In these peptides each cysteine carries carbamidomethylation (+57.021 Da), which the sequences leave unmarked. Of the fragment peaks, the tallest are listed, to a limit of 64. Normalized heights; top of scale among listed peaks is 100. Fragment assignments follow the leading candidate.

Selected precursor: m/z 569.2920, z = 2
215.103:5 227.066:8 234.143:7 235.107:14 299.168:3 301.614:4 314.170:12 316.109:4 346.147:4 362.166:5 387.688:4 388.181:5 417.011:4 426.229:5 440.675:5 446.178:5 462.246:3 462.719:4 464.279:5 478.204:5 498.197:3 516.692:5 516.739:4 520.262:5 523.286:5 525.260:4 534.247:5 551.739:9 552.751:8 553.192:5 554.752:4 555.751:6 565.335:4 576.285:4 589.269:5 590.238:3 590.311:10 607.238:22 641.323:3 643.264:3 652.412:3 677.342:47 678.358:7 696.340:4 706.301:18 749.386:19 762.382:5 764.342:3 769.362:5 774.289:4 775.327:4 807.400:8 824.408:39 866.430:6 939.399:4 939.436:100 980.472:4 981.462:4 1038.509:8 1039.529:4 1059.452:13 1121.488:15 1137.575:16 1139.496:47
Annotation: 234.143 = y2+ +SK, 590.311 = y5+ +QEV, 677.342 = y6+ +S, 824.408 = y7+ +F, 939.436 = y8+ +D, 1038.509 = y9+ +V, 314.170 = b3+ +VVD, 1137.575 = parent+, 362.166 = internal VDF
Proposed peptides:
#1 VVDFSQEVSK [99%]
Elemental formula: C50H80N12O18; Calculated monoisotopic mass: 1136.5714 Da; Precursor mass error: -1.7 ppm; Intensity explained: 39%; Backbone bonds with an ion: 6 of 9; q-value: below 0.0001; From protein: Putative proline--tRNA ligase YHR020W (YHR020W, P38708)

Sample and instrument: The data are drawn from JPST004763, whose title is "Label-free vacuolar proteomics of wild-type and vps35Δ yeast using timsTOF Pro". This sample is of Saccharomyces cerevisiae origin. Vacuoles were isolated from wild-type and vps35 deletion Saccharomyces cerevisiae grown to stationary phase and analysed by label-free proteomics. The aim was to identify retromer cargoes that accumulate in vacuoles when the retromer subunit Vps35 is missing. Experimental condition: strain: BY4741; material: isolated vacuoles; genotype: wild type; time: stationary phase. The digestion used trypsin. Instrument used: timsTOF Pro.